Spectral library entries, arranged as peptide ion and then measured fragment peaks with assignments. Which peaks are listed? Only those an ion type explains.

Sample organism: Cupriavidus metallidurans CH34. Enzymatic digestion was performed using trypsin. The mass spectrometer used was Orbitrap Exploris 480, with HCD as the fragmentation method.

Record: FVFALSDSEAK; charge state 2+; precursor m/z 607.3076
129.102/464 y1-H2O
130.086/277 y1-NH3
147.113/414 y1
218.150/180 y2
219.149/999 a2
247.144/391 b2
636.286/318 y6
749.365/417 y7
820.407/246 y8
967.477/451 y9
ID confidence: 99%